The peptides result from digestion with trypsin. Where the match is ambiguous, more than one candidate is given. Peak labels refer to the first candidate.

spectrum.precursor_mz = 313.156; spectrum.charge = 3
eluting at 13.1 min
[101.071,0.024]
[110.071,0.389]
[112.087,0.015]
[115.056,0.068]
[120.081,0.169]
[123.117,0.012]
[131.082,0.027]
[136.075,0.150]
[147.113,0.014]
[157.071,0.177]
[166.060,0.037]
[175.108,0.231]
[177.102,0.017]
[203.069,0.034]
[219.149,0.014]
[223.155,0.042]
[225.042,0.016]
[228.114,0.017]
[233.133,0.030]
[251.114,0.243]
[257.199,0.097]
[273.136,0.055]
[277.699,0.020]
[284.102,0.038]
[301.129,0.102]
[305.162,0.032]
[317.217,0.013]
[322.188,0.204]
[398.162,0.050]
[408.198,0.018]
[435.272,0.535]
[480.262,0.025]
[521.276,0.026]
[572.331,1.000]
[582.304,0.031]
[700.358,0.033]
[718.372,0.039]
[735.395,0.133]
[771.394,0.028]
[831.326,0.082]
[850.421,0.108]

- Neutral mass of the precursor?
  Mass (neutral) 936.446 Da, computed as (m/z − 1.00728) × 3.

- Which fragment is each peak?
  110.07 immonium H | 112.09 immonium R-NH3 | 120.08 immonium F | 136.08 immonium Y | 203.07 b2+ | 273.14 YH-CO internal | 301.13 YH internal | 305.16 y2-NH3+ | 322.19 y2+ | 435.27 y3+ | 572.33 y4+ | 718.37 y5-NH3+ | 735.40 y5+ | 850.42 y6+

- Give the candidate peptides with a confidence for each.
  SDYHLFR (99%)